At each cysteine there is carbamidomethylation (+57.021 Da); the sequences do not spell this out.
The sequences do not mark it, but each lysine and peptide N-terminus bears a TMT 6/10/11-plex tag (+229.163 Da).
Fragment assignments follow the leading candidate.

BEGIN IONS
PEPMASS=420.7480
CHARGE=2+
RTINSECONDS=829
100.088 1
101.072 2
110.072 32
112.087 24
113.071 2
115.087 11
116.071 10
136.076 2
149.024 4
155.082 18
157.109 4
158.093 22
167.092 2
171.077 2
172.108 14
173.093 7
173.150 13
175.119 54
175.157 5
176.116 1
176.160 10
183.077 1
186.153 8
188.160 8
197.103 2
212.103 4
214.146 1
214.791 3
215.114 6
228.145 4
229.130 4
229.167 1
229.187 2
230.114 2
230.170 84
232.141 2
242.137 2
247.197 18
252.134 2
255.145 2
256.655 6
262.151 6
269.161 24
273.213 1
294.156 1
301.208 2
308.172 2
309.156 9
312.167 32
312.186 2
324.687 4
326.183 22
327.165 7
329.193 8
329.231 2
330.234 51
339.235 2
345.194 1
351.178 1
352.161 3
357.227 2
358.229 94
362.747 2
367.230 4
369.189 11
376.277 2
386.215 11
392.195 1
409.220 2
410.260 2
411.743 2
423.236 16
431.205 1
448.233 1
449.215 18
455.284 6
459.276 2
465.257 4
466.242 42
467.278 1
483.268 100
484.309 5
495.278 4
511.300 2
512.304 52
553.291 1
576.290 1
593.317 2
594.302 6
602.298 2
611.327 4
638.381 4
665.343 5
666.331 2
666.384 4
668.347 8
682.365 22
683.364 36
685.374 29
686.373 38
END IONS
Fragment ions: y1 +R = 175.119, y2 +G = 232.141, y3 +P = 329.193, y4 +G = 386.215, y5 +P = 483.268, y5²⁺ = 242.137, b1 +A = 301.208, b2 +G = 358.229, b3 +P = 455.284, b4 +G = 512.304, b6 +PG = 666.384, y1-H2O = 157.109, y1-NH3 = 158.093, y2-NH3 = 215.114, y3-NH3 = 312.167, y4-NH3 = 369.189, y5-NH3 = 466.242, a1 = 273.213, a2 = 330.234, a4 = 484.309, a6 = 638.381, parent-H2O²⁺ = 411.743, internal-GP = 155.082, internal-GPG = 212.103, internal-PGP = 252.134, internal-GPGP = 309.156, immonium R-NH3 = 112.087, intact tag = 230.170
Rank 1: AGPGPGR
Assignment confidence: favoured
Other candidates: nothing close

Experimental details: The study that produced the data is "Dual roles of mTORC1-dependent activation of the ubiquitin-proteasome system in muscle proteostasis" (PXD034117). Origin (species): Mus musculus. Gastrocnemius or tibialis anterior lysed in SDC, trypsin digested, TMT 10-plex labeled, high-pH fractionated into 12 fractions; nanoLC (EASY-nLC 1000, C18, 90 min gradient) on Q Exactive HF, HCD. Recorded for this sample: material: skeletal muscle. Digested with trypsin. The experiment used Q Exactive HF as its mass spectrometer.